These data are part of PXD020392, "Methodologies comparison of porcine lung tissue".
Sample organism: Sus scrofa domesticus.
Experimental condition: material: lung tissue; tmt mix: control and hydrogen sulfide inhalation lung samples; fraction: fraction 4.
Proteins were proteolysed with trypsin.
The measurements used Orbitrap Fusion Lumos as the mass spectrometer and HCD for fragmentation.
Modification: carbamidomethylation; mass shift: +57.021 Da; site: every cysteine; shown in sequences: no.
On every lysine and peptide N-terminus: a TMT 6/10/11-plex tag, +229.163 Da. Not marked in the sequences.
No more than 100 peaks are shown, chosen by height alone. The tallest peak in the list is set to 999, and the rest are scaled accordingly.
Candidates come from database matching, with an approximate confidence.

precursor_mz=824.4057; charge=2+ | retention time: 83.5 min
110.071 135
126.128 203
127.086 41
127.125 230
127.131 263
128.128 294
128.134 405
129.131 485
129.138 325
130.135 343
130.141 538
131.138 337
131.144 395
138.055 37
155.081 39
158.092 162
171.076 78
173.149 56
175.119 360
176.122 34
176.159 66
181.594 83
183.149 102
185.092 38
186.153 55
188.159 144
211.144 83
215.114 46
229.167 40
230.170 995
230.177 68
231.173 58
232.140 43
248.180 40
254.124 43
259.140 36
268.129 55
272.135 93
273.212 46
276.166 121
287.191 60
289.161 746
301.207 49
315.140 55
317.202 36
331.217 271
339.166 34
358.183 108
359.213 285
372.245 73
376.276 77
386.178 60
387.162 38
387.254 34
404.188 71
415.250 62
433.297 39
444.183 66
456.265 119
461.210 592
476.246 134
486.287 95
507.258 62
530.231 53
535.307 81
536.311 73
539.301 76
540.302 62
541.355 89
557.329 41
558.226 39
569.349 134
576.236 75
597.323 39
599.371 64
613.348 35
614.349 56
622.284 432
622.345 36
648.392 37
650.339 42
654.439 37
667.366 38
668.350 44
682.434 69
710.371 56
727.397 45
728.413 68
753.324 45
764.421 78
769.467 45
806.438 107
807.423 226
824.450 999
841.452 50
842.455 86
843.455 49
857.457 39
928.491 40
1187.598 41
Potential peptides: {"GQALEEAEDAETR": 0.90}
Share of listed intensity explained: 45% | Cleavages seen: 10 of 12 | Neutral mass: 1646.797 Da
Annotated peaks: reporter ion = 126.128, reporter ion = 127.125, reporter ion = 127.131, reporter ion = 128.128, reporter ion = 128.134, reporter ion = 129.131, reporter ion = 129.138, reporter ion = 130.135, reporter ion = 130.141, reporter ion = 131.138, reporter ion = 131.144, y1-NH3 = 158.092, y1 = 175.119, y1 iso1 = 176.122, cleaved tag = 230.170, cleaved tag iso1 = 231.173, y2-NH3 = 259.140, y2 = 276.166, b1 = 287.191, a2 = 387.254, b2 = 415.250, y4 = 476.246, b3 = 486.287, b4 = 599.371, b5 = 728.413, b6 = 857.457, b7 = 928.491